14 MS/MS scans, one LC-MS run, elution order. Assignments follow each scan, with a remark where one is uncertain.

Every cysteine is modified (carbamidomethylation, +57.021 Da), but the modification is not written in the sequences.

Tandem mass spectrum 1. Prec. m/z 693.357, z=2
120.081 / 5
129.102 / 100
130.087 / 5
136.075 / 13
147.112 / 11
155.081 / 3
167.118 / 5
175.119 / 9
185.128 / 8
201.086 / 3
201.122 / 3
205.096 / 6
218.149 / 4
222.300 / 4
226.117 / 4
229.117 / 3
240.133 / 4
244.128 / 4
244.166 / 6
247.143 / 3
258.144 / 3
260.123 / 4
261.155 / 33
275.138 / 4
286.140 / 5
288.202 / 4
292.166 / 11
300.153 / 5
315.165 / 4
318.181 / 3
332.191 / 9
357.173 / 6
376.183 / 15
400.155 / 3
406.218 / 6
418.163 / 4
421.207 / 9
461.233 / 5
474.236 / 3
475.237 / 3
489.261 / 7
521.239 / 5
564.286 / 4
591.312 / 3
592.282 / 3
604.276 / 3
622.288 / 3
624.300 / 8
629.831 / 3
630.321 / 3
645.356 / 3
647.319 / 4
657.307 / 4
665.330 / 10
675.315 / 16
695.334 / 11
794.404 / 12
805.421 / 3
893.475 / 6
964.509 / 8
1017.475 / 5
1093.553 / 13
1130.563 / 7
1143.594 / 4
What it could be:
1. YKEAVVAYENAK at M+1 (99%)
Elemental formula: C63H97N15O20; Matched intensity: 50%; Cleavages seen: 10 of 11
What each peak is: {"129.102": "y_1-H2O", "130.087": "y_1-NH3", "136.075": "Y immonium", "147.112": "y_1", "201.122": "y_2-NH3", "218.149": "y_2", "275.138": "b_2-NH3", "292.166": "b_2", "300.153": "internal EAV", "315.165": "y_3-NH3", "332.191": "y_3", "421.207": "b_3", "461.233": "y_4", "474.236": "b_4-H2O", "591.312": "b_5", "624.300": "y_5", "695.334": "y_6", "794.404": "y_7", "893.475": "y_8", "964.509": "y_9", "1093.553": "y_10"}

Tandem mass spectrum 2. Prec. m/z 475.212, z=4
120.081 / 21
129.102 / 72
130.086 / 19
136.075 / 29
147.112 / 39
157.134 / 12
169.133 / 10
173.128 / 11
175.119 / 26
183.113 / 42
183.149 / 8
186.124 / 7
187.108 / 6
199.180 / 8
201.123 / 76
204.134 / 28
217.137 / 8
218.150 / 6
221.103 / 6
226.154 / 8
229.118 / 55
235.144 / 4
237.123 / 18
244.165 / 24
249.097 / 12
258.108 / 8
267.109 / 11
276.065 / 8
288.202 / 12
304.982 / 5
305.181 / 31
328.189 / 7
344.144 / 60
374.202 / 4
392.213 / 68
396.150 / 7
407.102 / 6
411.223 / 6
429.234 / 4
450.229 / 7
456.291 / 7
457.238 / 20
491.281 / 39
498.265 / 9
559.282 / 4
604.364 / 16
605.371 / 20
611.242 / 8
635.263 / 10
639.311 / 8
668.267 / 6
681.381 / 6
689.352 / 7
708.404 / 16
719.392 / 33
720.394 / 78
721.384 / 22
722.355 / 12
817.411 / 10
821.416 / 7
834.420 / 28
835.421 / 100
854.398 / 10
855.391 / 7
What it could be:
1. TYKDCMLMSQHEEPK at M+1 (90%)
Elemental formula: C79H125N21O27S3; Matched intensity: 19%; Cleavages seen: 6 of 14
What each peak is: {"129.102": "y_1-H2O", "130.086": "y_1-NH3", "136.075": "Y immonium", "147.112": "y_1", "187.108": "y_3^2", "226.154": "y_2-H2O", "237.123": "a_2", "244.165": "y_2", "639.311": "y_5", "668.267": "b_5", "854.398": "y_7"}

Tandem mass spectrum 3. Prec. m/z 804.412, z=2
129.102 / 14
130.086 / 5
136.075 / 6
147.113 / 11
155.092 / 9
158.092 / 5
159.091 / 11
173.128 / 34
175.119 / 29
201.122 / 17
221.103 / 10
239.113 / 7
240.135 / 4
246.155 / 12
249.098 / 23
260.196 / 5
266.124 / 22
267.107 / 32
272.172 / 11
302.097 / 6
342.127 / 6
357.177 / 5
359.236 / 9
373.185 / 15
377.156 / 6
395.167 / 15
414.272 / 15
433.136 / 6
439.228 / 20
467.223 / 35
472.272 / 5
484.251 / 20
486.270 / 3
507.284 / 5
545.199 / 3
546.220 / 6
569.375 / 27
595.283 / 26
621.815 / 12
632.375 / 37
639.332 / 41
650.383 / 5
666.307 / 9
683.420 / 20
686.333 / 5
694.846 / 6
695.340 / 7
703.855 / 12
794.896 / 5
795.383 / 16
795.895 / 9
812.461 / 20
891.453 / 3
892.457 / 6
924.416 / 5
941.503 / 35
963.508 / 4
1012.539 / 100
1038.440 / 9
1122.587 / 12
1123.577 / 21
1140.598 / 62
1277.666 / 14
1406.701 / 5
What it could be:
1. SIEHQAEENPILAR at M+1 (99%)
Elemental formula: C68H111N21O24; Matched intensity: 70%; Cleavages seen: 11 of 13
What each peak is: {"158.092": "y_1-NH3", "173.128": "a_2", "175.119": "y_1", "201.122": "b_2", "239.113": "internal EH-CO", "246.155": "y_2", "249.098": "internal EH-H2O", "266.124": "internal HQ", "267.107": "internal EH", "359.236": "y_3", "377.156": "internal EHQ-H2O", "395.167": "internal EHQ", "439.228": "a_4", "467.223": "b_4", "569.375": "y_5", "595.283": "b_5", "639.332": "y_11^2", "683.420": "y_6", "694.846": "y_12-H2O^2", "695.340": "y_12-NH3^2", "703.855": "y_12^2", "812.461": "y_7", "941.503": "y_8", "1012.539": "y_9", "1038.440": "b_9", "1122.587": "y_10-H2O", "1123.577": "y_10-NH3", "1140.598": "y_10", "1277.666": "y_11", "1406.701": "y_12"}

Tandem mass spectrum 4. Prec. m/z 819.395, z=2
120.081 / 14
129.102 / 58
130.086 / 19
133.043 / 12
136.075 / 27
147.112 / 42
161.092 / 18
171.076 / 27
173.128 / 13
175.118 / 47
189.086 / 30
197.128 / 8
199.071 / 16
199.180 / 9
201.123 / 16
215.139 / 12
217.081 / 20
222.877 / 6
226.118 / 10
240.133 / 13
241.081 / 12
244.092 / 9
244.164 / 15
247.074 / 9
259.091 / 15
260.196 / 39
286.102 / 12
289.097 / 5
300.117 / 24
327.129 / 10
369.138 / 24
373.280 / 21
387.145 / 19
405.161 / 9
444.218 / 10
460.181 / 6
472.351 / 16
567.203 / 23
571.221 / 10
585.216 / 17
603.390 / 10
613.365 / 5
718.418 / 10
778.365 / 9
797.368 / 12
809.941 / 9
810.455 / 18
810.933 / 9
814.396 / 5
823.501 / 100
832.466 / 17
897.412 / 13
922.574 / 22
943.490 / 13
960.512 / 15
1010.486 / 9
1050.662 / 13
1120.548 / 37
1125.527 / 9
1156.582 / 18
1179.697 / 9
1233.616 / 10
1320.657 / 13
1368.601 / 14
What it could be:
1. TSESLCQNN[Deamidated]MVILK (95%)
Elemental formula: C67H116N18O25S2; Matched intensity: 41%; Cleavages seen: 12 of 13
What each peak is: {"129.102": "y_1-H2O", "130.086": "y_1-NH3", "133.043": "C(cam) immonium", "147.112": "y_1", "161.092": "a_2", "171.076": "b_2-H2O", "189.086": "b_2", "260.196": "y_2", "300.117": "b_3-H2O", "373.280": "y_3", "387.145": "b_4-H2O", "405.161": "b_4", "472.351": "y_4", "603.390": "y_5", "718.418": "y_6", "832.466": "y_7", "943.490": "y_8-NH3", "960.512": "y_8", "1120.548": "y_9", "1233.616": "y_10", "1320.657": "y_11"}

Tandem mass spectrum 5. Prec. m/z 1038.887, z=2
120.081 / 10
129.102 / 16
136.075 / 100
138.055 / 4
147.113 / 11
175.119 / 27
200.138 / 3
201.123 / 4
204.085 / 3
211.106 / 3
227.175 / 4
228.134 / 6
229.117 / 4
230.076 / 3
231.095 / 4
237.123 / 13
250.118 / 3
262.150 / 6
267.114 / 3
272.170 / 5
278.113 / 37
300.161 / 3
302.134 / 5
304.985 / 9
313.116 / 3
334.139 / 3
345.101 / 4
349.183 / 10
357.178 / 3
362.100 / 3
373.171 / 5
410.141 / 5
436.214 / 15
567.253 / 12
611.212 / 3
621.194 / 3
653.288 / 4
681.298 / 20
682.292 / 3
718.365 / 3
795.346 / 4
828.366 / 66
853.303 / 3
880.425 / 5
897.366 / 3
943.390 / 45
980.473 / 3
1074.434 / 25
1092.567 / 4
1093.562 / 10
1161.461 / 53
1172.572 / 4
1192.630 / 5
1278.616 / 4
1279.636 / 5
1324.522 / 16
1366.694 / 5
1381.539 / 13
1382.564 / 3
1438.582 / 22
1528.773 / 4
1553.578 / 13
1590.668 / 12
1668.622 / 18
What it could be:
1. GGYMDDGGYSMN[Deamidated]FNMSSSR (99%)
Elemental formula: C84H121N23O33S3; Matched intensity: 72%; Cleavages seen: 16 of 18
What each peak is: {"120.081": "F immonium", "136.075": "Y immonium", "175.119": "y_1", "230.076": "internal DGG", "250.118": "a_3", "262.150": "y_2", "278.113": "b_3", "345.101": "internal DDGG", "349.183": "y_3", "362.100": "internal MDD", "436.214": "y_4", "567.253": "y_5", "621.194": "b_6-H2O", "681.298": "y_6", "828.366": "y_7", "943.390": "y_8", "1074.434": "y_9", "1161.461": "y_10", "1324.522": "y_11", "1381.539": "y_12", "1438.582": "y_13", "1553.578": "y_14", "1668.622": "y_15"}

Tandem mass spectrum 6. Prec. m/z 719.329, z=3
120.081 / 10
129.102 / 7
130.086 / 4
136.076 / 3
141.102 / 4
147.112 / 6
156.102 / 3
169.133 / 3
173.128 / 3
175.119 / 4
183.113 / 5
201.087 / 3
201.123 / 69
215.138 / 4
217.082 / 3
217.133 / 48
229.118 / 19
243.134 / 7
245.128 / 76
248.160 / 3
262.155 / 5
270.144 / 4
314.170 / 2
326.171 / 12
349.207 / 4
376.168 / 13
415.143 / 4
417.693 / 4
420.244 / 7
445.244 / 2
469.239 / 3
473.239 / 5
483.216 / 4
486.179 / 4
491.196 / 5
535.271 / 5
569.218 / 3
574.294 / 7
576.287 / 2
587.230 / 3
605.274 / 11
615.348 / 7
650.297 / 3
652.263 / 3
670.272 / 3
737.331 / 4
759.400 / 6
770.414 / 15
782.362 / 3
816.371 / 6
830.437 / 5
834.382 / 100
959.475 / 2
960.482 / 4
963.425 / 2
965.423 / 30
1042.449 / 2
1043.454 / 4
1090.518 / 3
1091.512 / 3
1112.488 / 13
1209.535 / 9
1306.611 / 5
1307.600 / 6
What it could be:
1. DLSSLEAMSEMEAGSPENKK at M+3 (90%)
Elemental formula: C87H145N23O36S2; Matched intensity: 23%; Cleavages seen: 8 of 19
What each peak is: {"129.102": "y_1-H2O", "130.086": "y_1-NH3", "147.112": "y_1", "201.123": "a_2", "229.118": "b_2", "314.170": "internal LEA", "469.239": "internal PENK", "615.348": "y_5", "759.400": "y_7", "830.437": "y_8", "959.475": "y_9", "960.482": "y_9+i", "1090.518": "y_10", "1091.512": "y_10+i", "1306.611": "y_12"}

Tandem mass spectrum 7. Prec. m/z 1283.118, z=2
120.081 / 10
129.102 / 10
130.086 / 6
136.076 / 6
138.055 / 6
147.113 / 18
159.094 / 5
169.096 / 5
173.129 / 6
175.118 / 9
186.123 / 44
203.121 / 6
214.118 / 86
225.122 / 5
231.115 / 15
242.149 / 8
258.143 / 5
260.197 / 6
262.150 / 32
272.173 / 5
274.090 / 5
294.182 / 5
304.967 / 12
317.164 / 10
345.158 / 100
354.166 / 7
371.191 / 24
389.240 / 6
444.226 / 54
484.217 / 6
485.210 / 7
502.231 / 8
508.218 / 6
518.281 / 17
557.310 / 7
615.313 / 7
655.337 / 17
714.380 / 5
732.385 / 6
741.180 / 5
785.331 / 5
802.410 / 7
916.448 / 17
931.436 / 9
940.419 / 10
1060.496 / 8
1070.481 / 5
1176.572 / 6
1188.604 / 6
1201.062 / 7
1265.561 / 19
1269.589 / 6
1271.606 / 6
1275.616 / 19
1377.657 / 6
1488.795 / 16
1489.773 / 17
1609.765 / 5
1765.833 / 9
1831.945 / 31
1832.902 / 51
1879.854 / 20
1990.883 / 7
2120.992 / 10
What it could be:
1. NVMVLQDENFVSKEEFHEIEK at M+1 (99%)
Elemental formula: C113H174N28O38S; Matched intensity: 57%; Cleavages seen: 14 of 20
What each peak is: {"120.081": "F immonium", "129.102": "y_1-H2O", "130.086": "y_1-NH3", "147.113": "y_1", "186.123": "a_2", "203.121": "internal VM-CO", "214.118": "b_2", "231.115": "internal VM", "242.149": "internal LQ", "258.143": "y_2-H2O", "317.164": "a_3", "345.158": "b_3", "389.240": "y_3", "444.226": "b_4", "518.281": "y_4", "557.310": "b_5", "655.337": "y_5", "802.410": "y_6", "931.436": "y_7", "1060.496": "y_8", "1188.604": "y_9", "1201.062": "b_20-NH3^2", "1271.606": "b_11-H2O", "1275.616": "y_10", "1879.854": "y_15", "1990.883": "y_16-NH3", "2120.992": "y_17"}

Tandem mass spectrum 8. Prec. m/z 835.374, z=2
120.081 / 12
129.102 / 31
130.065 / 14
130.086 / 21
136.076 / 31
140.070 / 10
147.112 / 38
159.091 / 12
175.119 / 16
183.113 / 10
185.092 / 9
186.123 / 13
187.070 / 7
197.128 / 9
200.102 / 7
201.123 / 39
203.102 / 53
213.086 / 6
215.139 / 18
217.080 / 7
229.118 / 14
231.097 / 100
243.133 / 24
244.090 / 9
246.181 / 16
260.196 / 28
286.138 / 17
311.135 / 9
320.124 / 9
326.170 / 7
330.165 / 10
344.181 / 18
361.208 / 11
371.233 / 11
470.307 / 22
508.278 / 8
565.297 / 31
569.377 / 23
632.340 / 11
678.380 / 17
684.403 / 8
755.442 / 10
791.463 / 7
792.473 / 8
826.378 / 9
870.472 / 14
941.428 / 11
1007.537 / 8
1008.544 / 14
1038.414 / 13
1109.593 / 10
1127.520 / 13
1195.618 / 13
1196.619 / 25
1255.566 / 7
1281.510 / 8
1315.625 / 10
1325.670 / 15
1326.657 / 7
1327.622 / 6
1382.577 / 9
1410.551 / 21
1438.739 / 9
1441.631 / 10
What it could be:
1. EVADQWATDGWELK, carrying a sodium ion in place of a proton (+21.982 Da) at an undetermined site (90%)
What each peak is: {"129.102": "y_1-H2O", "130.086": "y_1-NH3", "147.112": "y_1", "159.091": "W immonium", "201.123": "a_2", "229.118": "b_2", "260.196": "y_2", "286.138": "internal VAD", "632.340": "y_5", "941.428": "y_8", "1038.414": "b_9", "1127.520": "y_9", "1255.566": "y_10", "1281.510": "b_11", "1410.551": "b_12", "1441.631": "y_12"}

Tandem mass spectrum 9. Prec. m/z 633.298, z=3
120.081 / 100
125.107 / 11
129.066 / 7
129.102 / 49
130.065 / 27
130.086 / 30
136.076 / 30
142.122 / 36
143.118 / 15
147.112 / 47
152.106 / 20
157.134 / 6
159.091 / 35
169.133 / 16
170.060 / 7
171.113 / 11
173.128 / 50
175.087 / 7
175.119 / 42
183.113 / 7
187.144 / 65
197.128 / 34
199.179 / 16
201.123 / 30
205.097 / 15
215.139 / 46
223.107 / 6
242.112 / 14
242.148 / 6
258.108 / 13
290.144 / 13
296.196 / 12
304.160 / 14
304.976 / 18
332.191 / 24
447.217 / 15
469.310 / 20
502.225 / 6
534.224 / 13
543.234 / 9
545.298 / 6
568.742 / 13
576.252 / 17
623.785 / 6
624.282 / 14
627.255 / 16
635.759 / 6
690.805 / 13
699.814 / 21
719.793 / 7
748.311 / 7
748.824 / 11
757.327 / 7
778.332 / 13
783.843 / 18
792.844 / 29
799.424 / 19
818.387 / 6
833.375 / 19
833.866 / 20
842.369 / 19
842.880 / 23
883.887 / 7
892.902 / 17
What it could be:
1. LTVADALEPVQFEDGQK and a calcium ion in place of two protons (+37.947 Da), position not fixed by the fragments (90%)
What each peak is: {"120.081": "F immonium", "129.102": "y_1-H2O", "130.086": "y_1-NH3", "143.118": "internal VA-CO", "147.112": "y_1", "171.113": "internal VA", "173.128": "internal TV-CO", "183.113": "internal TV-H2O", "187.144": "a_2", "197.128": "b_2-H2O", "201.123": "internal TV", "215.139": "b_2", "258.108": "internal ADA", "296.196": "b_3-H2O", "332.191": "y_3", "447.217": "y_4", "576.252": "y_5", "690.805": "y_12-H2O^2", "699.814": "y_12^2", "748.311": "y_13-H2O^2", "748.824": "y_13-NH3^2", "757.327": "y_13^2", "783.843": "y_14-H2O^2", "792.844": "y_14^2", "833.375": "b_8-H2O", "833.866": "y_15-NH3^2", "842.369": "y_15^2", "883.887": "y_16-H2O^2", "892.902": "y_16^2"}

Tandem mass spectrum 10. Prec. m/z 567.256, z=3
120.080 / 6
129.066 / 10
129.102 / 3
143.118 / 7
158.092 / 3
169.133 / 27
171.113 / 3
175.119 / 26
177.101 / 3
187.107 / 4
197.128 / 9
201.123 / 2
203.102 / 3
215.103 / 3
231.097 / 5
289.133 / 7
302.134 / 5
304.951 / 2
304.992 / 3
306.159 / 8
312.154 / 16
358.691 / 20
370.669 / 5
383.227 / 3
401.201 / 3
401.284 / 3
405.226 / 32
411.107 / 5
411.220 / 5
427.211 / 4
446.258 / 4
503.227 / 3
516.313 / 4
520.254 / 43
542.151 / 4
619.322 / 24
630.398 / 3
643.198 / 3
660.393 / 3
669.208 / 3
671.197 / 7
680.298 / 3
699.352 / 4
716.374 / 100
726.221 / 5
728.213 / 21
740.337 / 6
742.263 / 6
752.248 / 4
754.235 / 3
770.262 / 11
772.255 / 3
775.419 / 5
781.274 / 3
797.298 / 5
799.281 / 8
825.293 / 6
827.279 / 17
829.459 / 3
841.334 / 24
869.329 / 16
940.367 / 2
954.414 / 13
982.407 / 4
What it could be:
1. GAEEMETVIPVDVMR plus an aluminium ion in place of three protons (+23.958 Da), site not determined (90%)
What each peak is: {"129.066": "b_2", "158.092": "y_1-NH3", "169.133": "internal PV-CO", "175.119": "y_1", "187.107": "internal VD-CO", "197.128": "internal PV", "201.123": "internal TV", "203.102": "internal ET-CO", "215.103": "internal VD", "231.097": "internal ET", "289.133": "y_2-NH3", "306.159": "y_2", "312.154": "internal PVD", "358.691": "y_6^2", "405.226": "y_3", "411.107": "b_4", "411.220": "internal PVDV", "503.227": "y_4-NH3", "520.254": "y_4", "542.151": "b_5", "619.322": "y_5", "643.198": "a_6", "671.197": "b_6", "699.352": "y_6-NH3", "716.374": "y_6", "754.235": "b_7-H2O", "829.459": "y_7"}

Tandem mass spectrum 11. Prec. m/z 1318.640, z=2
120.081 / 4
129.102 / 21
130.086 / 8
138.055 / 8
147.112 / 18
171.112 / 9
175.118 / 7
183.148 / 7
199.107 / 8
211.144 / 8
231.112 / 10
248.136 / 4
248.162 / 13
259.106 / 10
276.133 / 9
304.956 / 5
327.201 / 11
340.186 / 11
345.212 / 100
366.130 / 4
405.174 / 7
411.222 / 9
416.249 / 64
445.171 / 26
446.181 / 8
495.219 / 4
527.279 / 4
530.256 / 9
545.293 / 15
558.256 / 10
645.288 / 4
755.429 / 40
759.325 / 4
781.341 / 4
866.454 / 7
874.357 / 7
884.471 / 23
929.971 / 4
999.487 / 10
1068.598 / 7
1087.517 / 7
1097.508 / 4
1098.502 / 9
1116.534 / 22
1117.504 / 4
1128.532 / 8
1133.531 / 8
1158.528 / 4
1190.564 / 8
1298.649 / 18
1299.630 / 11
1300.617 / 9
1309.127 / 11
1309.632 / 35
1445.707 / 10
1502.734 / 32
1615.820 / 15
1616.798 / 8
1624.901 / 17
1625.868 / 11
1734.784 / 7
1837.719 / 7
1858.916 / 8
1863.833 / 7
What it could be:
1. QFEGLSDDKLGFGLEDEPLEAPTK at M+1 (99%)
Elemental formula: C117H179N27O42; Matched intensity: 81%; Cleavages seen: 16 of 23
What each peak is: {"120.081": "F immonium", "129.102": "y_1-H2O", "130.086": "y_1-NH3", "147.112": "y_1", "171.112": "internal GL", "183.148": "internal PL-CO", "199.107": "internal PT", "211.144": "internal PL", "248.136": "a_2", "248.162": "y_2", "259.106": "b_2-NH3", "276.133": "b_2", "327.201": "y_3-H2O", "340.186": "internal EPL", "345.212": "y_3", "405.174": "b_3", "411.222": "internal PLEA", "416.249": "y_4", "445.171": "b_4-NH3", "527.279": "y_5-H2O", "545.293": "y_5", "558.256": "b_5-NH3", "645.288": "b_6-NH3", "755.429": "y_7", "759.325": "b_7-H2O", "866.454": "y_8-H2O", "874.357": "b_8-H2O", "884.471": "y_8", "929.971": "y_17^2", "999.487": "y_9", "1116.534": "b_10-NH3", "1128.532": "y_10", "1133.531": "b_10", "1190.564": "b_11", "1298.649": "y_12", "1309.127": "precursor-H2O^2", "1309.632": "precursor-NH3^2", "1445.707": "y_13", "1502.734": "y_14", "1615.820": "y_15", "1734.784": "b_16-NH3", "1858.916": "y_17", "1863.833": "b_17-NH3"}

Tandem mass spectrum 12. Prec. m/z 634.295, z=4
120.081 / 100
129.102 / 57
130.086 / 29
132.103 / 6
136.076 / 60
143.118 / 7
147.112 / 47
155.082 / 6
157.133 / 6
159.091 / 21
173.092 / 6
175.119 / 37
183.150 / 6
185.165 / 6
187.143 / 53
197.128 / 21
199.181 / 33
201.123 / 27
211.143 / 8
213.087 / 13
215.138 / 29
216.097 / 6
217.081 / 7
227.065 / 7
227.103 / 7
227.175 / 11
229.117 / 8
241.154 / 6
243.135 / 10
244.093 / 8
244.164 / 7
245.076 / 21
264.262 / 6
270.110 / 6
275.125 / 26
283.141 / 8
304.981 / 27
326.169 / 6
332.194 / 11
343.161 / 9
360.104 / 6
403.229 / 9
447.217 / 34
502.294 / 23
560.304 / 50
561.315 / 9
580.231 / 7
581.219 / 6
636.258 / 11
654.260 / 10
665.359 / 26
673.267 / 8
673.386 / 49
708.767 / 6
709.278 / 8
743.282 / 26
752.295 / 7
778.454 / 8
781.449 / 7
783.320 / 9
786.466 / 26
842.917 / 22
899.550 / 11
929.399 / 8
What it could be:
1. HHYESFQDDEGASMLILLDNAK at M+1 (99%)
Elemental formula: C110H165N29O38S; Matched intensity: 63%; Cleavages seen: 14 of 21
What each peak is: {"120.081": "F immonium", "129.102": "y_1-H2O", "130.086": "y_1-NH3", "136.076": "Y immonium", "147.112": "y_1", "199.181": "internal LI-CO", "201.123": "y_2-NH3", "216.097": "internal GAS", "217.081": "internal ES", "227.065": "internal DE-H2O", "227.175": "internal LI", "229.117": "internal LD", "244.093": "internal QD", "245.076": "internal DE", "275.125": "b_2", "332.194": "y_3", "343.161": "internal LDN", "360.104": "internal DDE", "447.217": "y_4", "560.304": "y_5", "580.231": "b_9^2", "636.258": "b_5-H2O", "654.260": "b_5", "673.267": "b_11^2", "673.386": "y_6", "708.767": "b_12^2", "743.282": "b_13-H2O^2", "752.295": "b_13^2", "783.320": "b_6-H2O", "786.466": "y_7", "899.550": "y_8", "929.399": "b_7"}

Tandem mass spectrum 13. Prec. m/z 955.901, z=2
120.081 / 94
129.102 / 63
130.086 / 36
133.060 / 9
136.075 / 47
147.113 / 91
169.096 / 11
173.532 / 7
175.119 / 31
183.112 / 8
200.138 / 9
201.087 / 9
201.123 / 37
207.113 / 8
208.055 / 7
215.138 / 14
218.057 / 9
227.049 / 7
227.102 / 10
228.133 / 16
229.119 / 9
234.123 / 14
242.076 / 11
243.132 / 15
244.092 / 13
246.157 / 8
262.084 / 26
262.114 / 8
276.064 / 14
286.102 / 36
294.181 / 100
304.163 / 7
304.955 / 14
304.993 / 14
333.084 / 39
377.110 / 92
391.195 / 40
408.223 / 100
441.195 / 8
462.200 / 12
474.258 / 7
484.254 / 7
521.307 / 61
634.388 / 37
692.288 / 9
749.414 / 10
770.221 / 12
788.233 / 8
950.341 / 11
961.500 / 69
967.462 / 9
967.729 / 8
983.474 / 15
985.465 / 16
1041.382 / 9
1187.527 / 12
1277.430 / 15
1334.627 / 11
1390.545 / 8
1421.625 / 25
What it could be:
1. TCDISFSDPDDLLNFK with an aluminium ion in place of three protons (+23.958 Da) (unlocalised) (90%)
What each peak is: {"120.081": "F immonium", "129.102": "y_1-H2O", "130.086": "y_1-NH3", "147.113": "y_1", "183.112": "internal IS-H2O", "200.138": "internal LN-CO", "201.123": "internal IS", "228.133": "internal LN", "229.119": "internal DI", "262.084": "b_2", "276.064": "internal CD", "294.181": "y_2", "377.110": "b_3", "391.195": "y_3-NH3", "408.223": "y_3", "441.195": "internal PDDL", "521.307": "y_4", "634.388": "y_5", "749.414": "y_6", "961.500": "y_8", "1187.527": "y_10", "1277.430": "b_11", "1421.625": "y_12"}

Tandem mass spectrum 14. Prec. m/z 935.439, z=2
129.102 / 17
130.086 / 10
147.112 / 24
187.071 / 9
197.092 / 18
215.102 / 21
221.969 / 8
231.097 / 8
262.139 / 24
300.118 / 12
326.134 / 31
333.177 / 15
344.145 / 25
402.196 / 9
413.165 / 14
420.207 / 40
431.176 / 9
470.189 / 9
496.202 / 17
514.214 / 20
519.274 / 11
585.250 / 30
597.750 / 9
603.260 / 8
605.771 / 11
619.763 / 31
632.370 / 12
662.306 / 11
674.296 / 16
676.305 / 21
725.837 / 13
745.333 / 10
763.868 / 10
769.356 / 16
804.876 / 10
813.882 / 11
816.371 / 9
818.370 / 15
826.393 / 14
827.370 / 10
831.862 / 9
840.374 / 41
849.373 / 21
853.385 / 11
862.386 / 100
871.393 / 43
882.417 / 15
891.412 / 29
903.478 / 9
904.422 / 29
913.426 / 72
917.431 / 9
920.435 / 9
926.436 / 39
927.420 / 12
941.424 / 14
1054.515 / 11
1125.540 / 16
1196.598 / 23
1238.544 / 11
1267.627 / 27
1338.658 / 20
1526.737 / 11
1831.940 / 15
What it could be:
1. ATES[Phospho]TAAAAIAAELVSADK (45%)
2. ATEST[Phospho]AAAAIAAELVSADK (20%)
3. AT[Phospho]ESTAAAAIAAELVSADK (10%)
Same sequence; the site is what is uncertain.
What each peak is under the best match: {"129.102": "y_1-H2O", "130.086": "y_1-NH3", "147.112": "y_1", "262.139": "y_2", "333.177": "y_3", "402.196": "y_4-H2O", "420.207": "y_4", "519.274": "y_5", "632.370": "y_6", "891.412": "y_18-NH3^2", "903.478": "y_9", "926.436": "precursor-H2O^2", "1238.544": "b_13"}

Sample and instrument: In terms of species, the sample is from Mus musculus. Lysis in urea/thiourea/SDS buffer, DTT reduction, IAM alkylation, trypsin digestion; high-pH reversed-phase fractionation into five fractions; Ultimate 3000 nanoLC with Q Exactive HF data-dependent MS/MS. Recorded for this sample: material: male germ cells; time: round spermatids; fraction: fraction 1. Cleaved with trypsin. The fragmentation method was HCD, and the measurements were made on Q Exactive HF.